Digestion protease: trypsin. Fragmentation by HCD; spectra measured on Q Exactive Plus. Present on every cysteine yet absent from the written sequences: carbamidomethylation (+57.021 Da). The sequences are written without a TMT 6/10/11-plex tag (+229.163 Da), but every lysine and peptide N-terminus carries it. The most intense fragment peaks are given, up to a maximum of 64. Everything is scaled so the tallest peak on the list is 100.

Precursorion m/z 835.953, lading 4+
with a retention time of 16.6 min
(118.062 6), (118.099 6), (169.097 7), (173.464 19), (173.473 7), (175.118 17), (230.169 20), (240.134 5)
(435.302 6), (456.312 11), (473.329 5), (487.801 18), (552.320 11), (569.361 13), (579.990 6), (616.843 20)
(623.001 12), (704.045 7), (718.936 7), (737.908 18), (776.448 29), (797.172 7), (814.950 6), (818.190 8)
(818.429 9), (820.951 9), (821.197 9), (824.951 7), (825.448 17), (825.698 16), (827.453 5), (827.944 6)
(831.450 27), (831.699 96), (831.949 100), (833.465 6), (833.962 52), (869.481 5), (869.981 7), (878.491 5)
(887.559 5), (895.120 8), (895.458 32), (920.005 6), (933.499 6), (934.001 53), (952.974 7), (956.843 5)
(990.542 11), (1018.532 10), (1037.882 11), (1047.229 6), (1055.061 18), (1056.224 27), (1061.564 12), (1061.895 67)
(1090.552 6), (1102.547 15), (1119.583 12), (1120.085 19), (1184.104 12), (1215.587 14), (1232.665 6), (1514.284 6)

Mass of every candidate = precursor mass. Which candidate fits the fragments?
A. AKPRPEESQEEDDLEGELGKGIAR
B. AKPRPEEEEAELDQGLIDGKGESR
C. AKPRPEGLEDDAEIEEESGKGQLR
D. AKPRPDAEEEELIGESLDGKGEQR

It's C: AKPRPEGLEDDAEIEEESGKGQLR. The matched b and y ions number 7 for A, 7 for B, 28 for C and 6 for D.

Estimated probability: 0.99
Ion assignments: y1 (175.118) | cleaved tag (230.169) | b4^2+ (456.312) | y7^2+ (487.801) | y8^2+ (552.320) | b6^2+ (569.361) | b12^3+ (579.990) | y9^2+ (616.843) | b13^3+ (623.001) | b9^2+ (718.936) | y11^2+ (737.908) | b10^2+ (776.448) | b11-18^2+ (824.951) | b11-17^2+ (825.448) | p-18^4+ (831.450) | p-17^4+ (831.699) | p-17^4+ iso1 (831.949) | b11^2+ (833.962) | b12^2+ (869.481) | b12^2+ iso1 (869.981) | y6 (887.559) | y22^3+ (895.120) | y14^2+ (895.458) | b13^2+ (934.001) | y15^2+ (952.974) | b20^3+ (956.843) | b14^2+ (990.542) | b22^3+ (1018.532) | b15^2+ (1055.061) | b23^3+ (1056.224) | y18^2+ (1102.547) | b16^2+ (1119.583) | b16^2+ iso1 (1120.085) | b17^2+ (1184.104) | y20^2+ (1215.587) | y9 (1232.665)